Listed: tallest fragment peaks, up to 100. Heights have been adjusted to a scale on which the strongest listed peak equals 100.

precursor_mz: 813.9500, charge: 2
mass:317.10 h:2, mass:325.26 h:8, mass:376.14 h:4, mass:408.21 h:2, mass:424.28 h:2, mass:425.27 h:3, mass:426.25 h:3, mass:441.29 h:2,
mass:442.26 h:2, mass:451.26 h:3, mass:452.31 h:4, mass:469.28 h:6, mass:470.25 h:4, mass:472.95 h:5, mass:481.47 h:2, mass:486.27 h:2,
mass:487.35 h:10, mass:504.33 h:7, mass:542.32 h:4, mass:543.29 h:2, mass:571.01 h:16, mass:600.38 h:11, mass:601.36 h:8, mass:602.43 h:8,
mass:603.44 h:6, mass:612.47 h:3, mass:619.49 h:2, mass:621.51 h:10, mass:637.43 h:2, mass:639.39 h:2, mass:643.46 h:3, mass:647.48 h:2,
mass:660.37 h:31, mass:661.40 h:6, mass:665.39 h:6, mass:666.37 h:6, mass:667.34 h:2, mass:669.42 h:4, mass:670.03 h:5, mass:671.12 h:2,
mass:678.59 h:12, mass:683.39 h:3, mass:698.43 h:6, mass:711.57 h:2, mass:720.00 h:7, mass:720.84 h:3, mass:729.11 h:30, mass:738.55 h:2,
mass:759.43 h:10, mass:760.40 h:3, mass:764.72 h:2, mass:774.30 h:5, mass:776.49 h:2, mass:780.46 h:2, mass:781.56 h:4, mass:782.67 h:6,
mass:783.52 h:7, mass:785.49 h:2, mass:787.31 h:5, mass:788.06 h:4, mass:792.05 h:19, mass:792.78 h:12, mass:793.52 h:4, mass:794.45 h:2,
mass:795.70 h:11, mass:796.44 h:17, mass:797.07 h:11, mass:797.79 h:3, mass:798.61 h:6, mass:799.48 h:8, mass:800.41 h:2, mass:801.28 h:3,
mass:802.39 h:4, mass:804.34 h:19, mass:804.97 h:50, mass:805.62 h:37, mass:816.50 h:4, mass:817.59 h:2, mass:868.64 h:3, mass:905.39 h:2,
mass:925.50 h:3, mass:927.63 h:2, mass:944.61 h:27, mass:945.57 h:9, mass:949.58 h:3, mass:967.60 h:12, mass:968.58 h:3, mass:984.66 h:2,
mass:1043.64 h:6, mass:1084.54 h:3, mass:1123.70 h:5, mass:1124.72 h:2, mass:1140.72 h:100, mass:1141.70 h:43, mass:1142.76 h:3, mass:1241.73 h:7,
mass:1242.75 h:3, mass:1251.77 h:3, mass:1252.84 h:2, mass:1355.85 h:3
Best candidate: GLTNTPVKGVGVQGGSR (confidence 99%)
PTMs: none
Theoretical neutral mass: 1625.8849 Da
Cleavages seen: 11 of 16
Precursor neutral mass: 1625.885 Da
Ion assignments:
- y5, 504.33
- y7, 660.37
- y8, 759.43
- y9, 816.50
- y10, 944.61
- y11, 1043.64
- y12, 1140.72
- y12++, 571.01
- y13, 1241.73
- y13++, 621.51
- y14, 1355.85
- y14++, 678.59
- y15++, 729.11
- b5, 487.35
- b7, 683.39
- b9, 868.64
- b10, 967.60
- b13, 1251.77
- y5-H2O, 486.27
- y7-NH3, 643.46
- y9-NH3, 799.48
- y10-NH3, 927.63
- b5-H2O, 469.28
- b7-H2O, 665.39
- b8-H2O, 793.52
- b10-H2O, 949.58
- a8, 783.52
- parent-H2O++, 804.97
- y7 iso1, 661.40
- y8 iso1, 760.40
- y9-NH3 iso1, 800.41
- y9 iso1, 817.59
- y10 iso1, 945.57
- b10 iso1, 968.58
- y12 iso1, 1141.70
- y13 iso1, 1242.75
- b13 iso1, 1252.84

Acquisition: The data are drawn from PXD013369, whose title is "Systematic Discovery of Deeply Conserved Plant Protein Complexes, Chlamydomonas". The sample was prepared from Chlamydomonas reinhardtii. The sample: run type: fraction series; strain: UTEX 2337 (cell wall-less); material: whole cells; extract: nuclear extract (CelLytic PN kit); method: size exclusion fractionation (BioSep-SEC-s4000), Orbitrap Fusion; fraction: 27. The peptides result from digestion with trypsin. The fragment scans are low resolution (about ±0.5 m/z).